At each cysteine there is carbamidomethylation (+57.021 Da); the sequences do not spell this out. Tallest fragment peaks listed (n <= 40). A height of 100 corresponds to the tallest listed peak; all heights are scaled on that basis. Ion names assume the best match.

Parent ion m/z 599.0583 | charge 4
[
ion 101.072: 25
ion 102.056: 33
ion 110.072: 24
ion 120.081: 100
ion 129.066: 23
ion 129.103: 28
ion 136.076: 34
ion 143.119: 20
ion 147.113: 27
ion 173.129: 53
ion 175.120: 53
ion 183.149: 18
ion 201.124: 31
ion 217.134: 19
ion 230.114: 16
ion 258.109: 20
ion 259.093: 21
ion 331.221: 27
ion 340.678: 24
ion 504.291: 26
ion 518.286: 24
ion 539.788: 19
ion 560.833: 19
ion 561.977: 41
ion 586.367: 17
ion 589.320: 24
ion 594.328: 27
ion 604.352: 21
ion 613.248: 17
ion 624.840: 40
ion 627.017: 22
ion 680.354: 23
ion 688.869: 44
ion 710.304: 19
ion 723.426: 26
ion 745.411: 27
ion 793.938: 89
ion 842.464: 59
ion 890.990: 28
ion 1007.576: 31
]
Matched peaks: 101.07 is a2, 102.06 is E immonium, 120.08 is F immonium, 129.07 is b2, 175.12 is y1, 230.11 is a3, 258.11 is b3, 259.09 is EE internal, 331.22 is y2, 340.68 is y5++, 539.79 is y9++, 561.98 is y15+++, 589.32 is y10++, 594.33 is y16+++, 613.25 is b6, 624.84 is y11++, 680.35 is y5, 688.87 is y12++, 710.30 is b7, 745.41 is y13++, 793.94 is y14++, 842.46 is y15++, 890.99 is y16++
Sequence: GAEEEPPPPLQAVLVADSFDRR (confidence 99%)
Mods: none
Elemental formula: C105H165N29O35
Error: +0.8 ppm
Cleavages seen: 13 of 21
Protein match: Translation initiation factor eIF2B subunit epsilon (EIF2B5, Q13144)
Order taken from the database: G1-A2, E4-P6, L14-D17, S18-D20

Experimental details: Sample: Homo sapiens. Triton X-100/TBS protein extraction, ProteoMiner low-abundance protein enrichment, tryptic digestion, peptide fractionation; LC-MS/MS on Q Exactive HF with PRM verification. Experimental condition: material: kidney tissue; method: LC-MS/MS, Q Exactive HF. The digestion used trypsin. MS2 fragmentation method: HCD.